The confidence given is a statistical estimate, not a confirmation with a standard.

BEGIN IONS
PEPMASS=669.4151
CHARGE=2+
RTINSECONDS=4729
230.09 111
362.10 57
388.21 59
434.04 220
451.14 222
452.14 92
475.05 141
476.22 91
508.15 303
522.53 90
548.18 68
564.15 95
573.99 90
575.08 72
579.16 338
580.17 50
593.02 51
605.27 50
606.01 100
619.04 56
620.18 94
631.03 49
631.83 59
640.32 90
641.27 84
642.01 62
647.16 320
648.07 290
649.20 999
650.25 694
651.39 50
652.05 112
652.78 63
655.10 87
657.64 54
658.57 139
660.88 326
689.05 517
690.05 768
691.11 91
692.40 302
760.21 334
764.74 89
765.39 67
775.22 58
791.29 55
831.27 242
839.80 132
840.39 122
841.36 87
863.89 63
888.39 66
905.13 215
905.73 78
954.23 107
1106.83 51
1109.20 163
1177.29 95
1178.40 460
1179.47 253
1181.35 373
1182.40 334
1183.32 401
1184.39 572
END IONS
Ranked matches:
- [TMTpro]-GIVDPTK[TMTpro], probability 0.90
Modified residues: a TMTpro tag on the N-terminus and a TMTpro tag on K7; Molecular formula: C48[13C]14H106N10[15N]4O17; Calculated monoisotopic mass: 1336.8211 Da; Error: -4.1 ppm; Explained intensity: 19%; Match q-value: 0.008; Measured neutral mass: 1336.816 Da
What each peak is: 451.14 = y1, 649.20 = y3, 362.10 = b1, 475.05 = b2, 573.99 = b3, 689.05 = b4, 434.04 = y1-NH3, 452.14 = y1 iso1

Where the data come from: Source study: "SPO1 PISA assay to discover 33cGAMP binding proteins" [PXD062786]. Sample origin: Bacillus phage SPO1. Sample conditions: material: phage-infected cell lysate; extract: soluble protein after heat treatment (PISA); multiplexed conditions: buffer control, 3′3′-cGAMP 200 µM, 3′3′-cGG 200 µM; heat gradient 48–58 °C. Digested with trypsin. The instrument was Orbitrap Eclipse, and the fragmentation method was CID. Fragment tolerance: 0.5 m/z.